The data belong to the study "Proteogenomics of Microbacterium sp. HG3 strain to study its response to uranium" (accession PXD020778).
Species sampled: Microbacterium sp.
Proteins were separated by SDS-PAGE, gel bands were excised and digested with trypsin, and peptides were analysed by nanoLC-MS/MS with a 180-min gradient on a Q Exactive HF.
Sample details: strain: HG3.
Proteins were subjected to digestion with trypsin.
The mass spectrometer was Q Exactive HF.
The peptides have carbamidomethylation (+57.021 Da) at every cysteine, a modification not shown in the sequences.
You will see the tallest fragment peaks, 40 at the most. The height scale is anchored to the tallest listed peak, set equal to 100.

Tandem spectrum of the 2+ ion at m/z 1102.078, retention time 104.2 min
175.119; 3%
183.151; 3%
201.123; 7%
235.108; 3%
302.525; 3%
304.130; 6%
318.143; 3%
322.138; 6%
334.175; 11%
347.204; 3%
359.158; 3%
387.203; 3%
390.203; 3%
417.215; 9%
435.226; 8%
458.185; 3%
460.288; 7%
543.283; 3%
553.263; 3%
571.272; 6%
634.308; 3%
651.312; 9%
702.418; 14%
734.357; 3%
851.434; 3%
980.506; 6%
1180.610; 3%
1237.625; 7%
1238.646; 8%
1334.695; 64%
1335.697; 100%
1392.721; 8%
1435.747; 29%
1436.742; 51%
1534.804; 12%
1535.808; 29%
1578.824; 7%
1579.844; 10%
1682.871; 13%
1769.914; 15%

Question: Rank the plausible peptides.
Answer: LGYTSFVTPGTVYDLELATR - very likely

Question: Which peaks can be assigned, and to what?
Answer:
- y1, 175.119
- internal-GYT-H2O, 304.130
- internal-GYT, 322.138
- b3, 334.175
- y3, 347.204
- b4-H2O, 417.215
- b4, 435.226
- y4, 460.288
- b6-H2O, 651.312
- y6, 702.418
- b8-H2O, 851.434
- y8, 980.506
- y10, 1180.610
- y11, 1237.625
- y12, 1334.695
- y12 isotope, 1335.697
- y13, 1435.747
- y13 isotope, 1436.742
- y14, 1534.804

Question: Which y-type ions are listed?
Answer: y1, y3, y4, y6, y8, y10, y11, y12, y13 and y14.

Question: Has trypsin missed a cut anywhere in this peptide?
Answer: No site was missed.

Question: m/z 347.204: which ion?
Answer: The peak at m/z 347.204 is the ion y3, which here means the last 3 residues (ATR), charge 1+.

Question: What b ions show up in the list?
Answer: b3 and b4.